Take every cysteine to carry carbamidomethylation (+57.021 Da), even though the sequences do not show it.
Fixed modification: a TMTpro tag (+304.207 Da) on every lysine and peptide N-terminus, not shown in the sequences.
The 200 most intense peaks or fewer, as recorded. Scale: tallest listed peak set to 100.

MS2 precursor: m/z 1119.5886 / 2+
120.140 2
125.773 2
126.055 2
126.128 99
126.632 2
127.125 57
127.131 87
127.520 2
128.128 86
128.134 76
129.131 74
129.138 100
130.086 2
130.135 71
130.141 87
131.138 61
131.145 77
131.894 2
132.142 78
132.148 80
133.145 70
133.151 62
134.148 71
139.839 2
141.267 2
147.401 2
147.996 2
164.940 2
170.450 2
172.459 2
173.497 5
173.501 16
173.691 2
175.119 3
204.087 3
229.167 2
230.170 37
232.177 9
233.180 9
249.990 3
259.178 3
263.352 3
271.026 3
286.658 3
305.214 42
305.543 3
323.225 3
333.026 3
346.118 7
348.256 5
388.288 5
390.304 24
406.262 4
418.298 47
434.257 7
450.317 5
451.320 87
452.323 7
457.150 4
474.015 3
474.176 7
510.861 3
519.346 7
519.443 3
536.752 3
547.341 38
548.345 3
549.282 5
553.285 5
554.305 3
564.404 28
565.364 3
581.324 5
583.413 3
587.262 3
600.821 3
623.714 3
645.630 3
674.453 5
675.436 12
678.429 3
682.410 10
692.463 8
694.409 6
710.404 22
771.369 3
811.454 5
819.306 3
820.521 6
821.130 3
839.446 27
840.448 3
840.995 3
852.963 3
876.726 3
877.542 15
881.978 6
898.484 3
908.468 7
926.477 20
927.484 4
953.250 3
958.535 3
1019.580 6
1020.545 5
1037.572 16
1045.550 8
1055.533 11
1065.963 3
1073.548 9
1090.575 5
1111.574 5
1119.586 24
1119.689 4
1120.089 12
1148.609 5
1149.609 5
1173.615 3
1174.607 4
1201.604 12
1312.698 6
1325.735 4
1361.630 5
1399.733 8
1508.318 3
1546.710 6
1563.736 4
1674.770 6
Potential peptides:
  LEYESFQCGQQIK: 0.99
Modifications: only the fixed ones
Mass error: -0.9 ppm
Matched intensity: 86%
Backbone bonds with an ion: 12 of 12
Measured neutral mass: 2237.163 Da
Order taken from the database: none
Peak labels:
tag reporter 126.128
tag reporter 127.125
tag reporter 127.131
tag reporter 128.128
tag reporter 128.134
tag reporter 129.131
tag reporter 129.138
tag reporter 130.135
tag reporter 130.141
tag reporter 131.138
tag reporter 131.145
tag reporter 132.142
tag reporter 132.148
tag reporter 133.145
tag reporter 133.151
tag reporter 134.148
cleaved tag 305.214
int(QCG) 346.118
a1 390.304
b1 418.298
y1 451.320
y1 isotope 452.323
int(QCGQ) 474.176
a2 519.346
b2 547.341
b2 isotope 548.345
y2 564.404
y3-18 674.453
y3-17 675.436
a3 682.410
y3 692.463
b3 710.404
a4 811.454
y4 820.521
b4 839.446
b4 isotope 840.448
y5 877.542
a5 898.484
b5-18 908.468
b5 926.477
b5 isotope 927.484
y6-17 1020.545
y6 1037.572
a6 1045.550
b6-18 1055.533
b6 1073.548
parent^2+ 1119.586
parent^2+ isotope 1120.089
y7-17 1148.609
y7-17 isotope 1149.609
a7 1173.615
b7 1201.604
y8 1312.698
b8 1361.630
y9 1399.733
b10 1546.710
b11 1674.770

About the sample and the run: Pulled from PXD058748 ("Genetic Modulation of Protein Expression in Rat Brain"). organism=Rattus norvegicus. Digested with trypsin. The instrument was Orbitrap Fusion, and the fragmentation method was HCD.